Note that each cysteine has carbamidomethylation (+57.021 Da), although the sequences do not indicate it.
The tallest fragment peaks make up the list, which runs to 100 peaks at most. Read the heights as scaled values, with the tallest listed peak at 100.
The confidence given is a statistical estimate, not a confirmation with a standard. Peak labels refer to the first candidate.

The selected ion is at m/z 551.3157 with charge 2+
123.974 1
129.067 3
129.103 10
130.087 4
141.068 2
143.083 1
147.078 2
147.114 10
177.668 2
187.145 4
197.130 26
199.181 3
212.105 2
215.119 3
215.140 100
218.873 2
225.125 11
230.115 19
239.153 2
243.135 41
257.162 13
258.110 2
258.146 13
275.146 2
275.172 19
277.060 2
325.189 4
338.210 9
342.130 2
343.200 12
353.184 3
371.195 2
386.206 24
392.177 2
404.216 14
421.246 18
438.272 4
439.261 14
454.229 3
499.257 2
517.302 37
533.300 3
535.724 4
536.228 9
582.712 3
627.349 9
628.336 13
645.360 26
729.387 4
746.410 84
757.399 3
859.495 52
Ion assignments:
129.103  y1-H2O
130.087  y1-NH3
147.114  y1
212.105  internal TQ-H2O
215.140  a2
225.125  b2-H2O
230.115  internal TQ
243.135  b2
257.162  y2-H2O
258.110  internal EQ
258.146  y2-NH3
275.172  y2
325.189  internal LTQ-H2O
338.210  b3-H2O
343.200  internal LTQ
353.184  internal QLE-H2O
371.195  internal QLE
386.206  y3-H2O
404.216  y3
421.246  y7-H2O++
439.261  b4-H2O
499.257  internal QLEQ
517.302  y4
627.349  y5-H2O
628.336  y5-NH3
645.360  y5
729.387  y6-NH3
746.410  y6
859.495  y7
Sequence: ELLTQLEQK
Confidence in the match: 0.99
Competing matches: none
Mods: none
Error: +8.3 ppm
Bonds covered: 7 of 8
From protein: BAR/IMD domain-containing adapter protein 2 (BAIAP2, Q9UQB8)
Residues: 100-108
Measured neutral mass: 1100.617 Da
Residues whose order the peaks leave open: E1-L2

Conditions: The sample is from Homo sapiens. Ions fragmented via HCD.